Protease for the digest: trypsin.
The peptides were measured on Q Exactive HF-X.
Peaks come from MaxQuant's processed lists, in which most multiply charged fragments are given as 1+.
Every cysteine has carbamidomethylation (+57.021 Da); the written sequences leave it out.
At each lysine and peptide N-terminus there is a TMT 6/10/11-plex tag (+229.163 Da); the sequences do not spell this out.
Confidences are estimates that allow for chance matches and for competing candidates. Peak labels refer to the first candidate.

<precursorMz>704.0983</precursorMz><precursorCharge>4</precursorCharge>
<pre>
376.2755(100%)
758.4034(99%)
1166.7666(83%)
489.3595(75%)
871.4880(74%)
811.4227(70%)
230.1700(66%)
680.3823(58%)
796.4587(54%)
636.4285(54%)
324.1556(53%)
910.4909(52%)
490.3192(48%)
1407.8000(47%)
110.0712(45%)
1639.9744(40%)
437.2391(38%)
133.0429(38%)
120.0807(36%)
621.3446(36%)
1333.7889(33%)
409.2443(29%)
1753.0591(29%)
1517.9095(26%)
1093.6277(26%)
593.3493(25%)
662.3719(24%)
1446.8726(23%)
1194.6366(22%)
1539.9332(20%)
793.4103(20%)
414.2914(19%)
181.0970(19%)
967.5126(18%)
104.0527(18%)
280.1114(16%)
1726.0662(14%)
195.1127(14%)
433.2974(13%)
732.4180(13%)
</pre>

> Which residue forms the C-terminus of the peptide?
K, lysine.

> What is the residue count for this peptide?
21 amino acid residues.

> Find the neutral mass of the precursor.
2812.364 Da. Working: subtract the proton mass 1.00728 from the m/z, then multiply by 4.

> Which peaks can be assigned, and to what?
y1 (376.2755) | y2 (489.3595) | y3 (636.4285) | y4 (796.4587) | y7 (1093.6277) | b3 (593.3493) | b4 (680.3823) | b5 (811.4227) | b6 (910.4909) | b7 (967.5126) | b4-H2O (662.3719) | b5-H2O (793.4103) | imm. M (104.0527) | imm. F (120.0807) | imm. C(cam) (133.0429) | intact tag (230.1700)

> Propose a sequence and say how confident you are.
SYLSMVGSCCTSASPTVCFLK
Assignment confidence: 0.99
Not ruled out: none found

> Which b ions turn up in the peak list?
b3, b4, b5, b6 and b7.

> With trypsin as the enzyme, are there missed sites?
No missed sites.

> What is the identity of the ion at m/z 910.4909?
Ion b6 is the peak at m/z 910.4909: the first 6 residues (SYLSMV), charge 1+.

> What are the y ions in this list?
y1, y2, y3, y4 and y7.